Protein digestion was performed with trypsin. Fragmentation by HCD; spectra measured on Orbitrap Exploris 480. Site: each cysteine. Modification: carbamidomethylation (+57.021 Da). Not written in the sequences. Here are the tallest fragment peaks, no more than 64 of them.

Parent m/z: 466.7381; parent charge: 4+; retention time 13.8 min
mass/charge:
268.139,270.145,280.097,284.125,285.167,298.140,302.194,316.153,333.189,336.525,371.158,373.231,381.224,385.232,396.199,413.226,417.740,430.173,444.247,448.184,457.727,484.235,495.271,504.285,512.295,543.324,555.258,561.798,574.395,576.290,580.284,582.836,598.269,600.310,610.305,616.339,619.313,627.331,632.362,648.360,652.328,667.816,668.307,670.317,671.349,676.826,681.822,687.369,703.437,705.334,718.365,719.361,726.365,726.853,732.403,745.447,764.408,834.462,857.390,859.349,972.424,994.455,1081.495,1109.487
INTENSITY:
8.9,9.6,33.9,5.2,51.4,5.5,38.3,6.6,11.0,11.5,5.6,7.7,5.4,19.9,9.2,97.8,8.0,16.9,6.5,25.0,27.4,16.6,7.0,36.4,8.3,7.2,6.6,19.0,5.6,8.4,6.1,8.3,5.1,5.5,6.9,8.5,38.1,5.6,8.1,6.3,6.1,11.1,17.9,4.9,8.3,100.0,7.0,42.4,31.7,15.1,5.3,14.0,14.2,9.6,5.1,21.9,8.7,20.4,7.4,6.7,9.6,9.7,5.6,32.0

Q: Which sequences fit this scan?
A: RQQVDDDLRDEIHPK (very strong)

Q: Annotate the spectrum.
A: 268.139 (b2-NH3), 285.167 (b2), 336.525 (y8^3), 381.224 (y3), 385.232 (a3), 396.199 (b3-NH3), 413.226 (b3), 495.271 (b4-NH3), 504.285 (y8^2), 512.295 (b4), 561.798 (y9^2), 619.313 (y10^2), 667.816 (y11-H2O^2), 668.307 (y11-NH3^2), 676.826 (y11^2), 726.365 (y12^2)

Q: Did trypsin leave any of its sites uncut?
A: 2, after R1 and R9.